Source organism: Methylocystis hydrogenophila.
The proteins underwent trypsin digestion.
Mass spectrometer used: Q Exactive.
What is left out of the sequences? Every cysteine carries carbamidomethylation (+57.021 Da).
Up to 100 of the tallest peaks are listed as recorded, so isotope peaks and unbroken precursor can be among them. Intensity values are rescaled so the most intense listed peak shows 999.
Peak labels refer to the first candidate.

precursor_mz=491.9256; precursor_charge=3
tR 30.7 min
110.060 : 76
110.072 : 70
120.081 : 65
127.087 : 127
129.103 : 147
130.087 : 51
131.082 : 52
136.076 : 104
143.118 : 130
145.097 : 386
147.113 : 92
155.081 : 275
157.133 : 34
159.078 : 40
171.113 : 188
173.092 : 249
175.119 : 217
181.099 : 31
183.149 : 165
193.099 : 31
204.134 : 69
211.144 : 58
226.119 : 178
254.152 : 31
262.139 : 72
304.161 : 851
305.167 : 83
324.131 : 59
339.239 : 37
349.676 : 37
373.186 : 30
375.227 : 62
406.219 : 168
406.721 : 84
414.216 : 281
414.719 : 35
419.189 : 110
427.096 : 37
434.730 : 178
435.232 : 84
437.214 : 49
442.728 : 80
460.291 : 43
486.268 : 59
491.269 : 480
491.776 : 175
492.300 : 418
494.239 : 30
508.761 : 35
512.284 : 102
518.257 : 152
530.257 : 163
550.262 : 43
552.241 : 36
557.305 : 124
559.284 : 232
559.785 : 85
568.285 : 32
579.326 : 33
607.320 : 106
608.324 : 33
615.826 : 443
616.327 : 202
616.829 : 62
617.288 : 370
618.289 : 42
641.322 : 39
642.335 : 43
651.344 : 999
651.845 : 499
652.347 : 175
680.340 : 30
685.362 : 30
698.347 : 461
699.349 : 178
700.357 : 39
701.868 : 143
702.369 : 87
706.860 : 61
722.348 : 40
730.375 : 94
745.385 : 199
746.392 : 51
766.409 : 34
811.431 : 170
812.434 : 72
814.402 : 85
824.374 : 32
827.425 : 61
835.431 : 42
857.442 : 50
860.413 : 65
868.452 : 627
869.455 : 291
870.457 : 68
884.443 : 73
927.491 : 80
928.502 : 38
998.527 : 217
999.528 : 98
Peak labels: 175.119 = y1 +R, 304.161 = y2 +E, 419.189 = y3 +D, 518.257 = y4 +V, 745.385 = y7 +GAV, 860.413 = y8 +D, 508.761 = y9++ +R, 559.284 = y10++ +T, 615.826 = y11++ +L, 651.344 = y12++ +A, 701.868 = y13++ +T, 173.092 = b2 +AT, 857.442 = b9, 642.335 = y12-H2O++, 155.081 = b2-H2O, 226.119 = b3-H2O, 641.322 = b13-H2O++, 145.097 = a2, 373.186 = internal TRD, 486.268 = internal LTRD, 305.167 = y2 13C, 559.785 = y10++ 13C, 616.327 = y11++ 13C, 616.829 = y11++ 13C2, 651.845 = y12++ 13C, 652.347 = y12++ 13C2, 702.369 = y13++ 13C, 746.392 = y7 13C
Peptide call: ATALTRDGAVVDER
P(correct): 0.99
PTMs: none; Mass error: -2.3 ppm; Explained intensity: 43%; Cleavages seen: 12 of 13; Observed mass: 1472.755 Da; Residues the ladder does not order: G8-A9
Likely also present: IGIGEHIDK [z=2] - 147.113 = y1, 171.113 = b2, 262.139 = y2, 375.227 = y3, 512.284 = y4, 607.320 = b6, 698.347 = y6, 811.431 = y7, 835.431 = b8, 868.452 = y8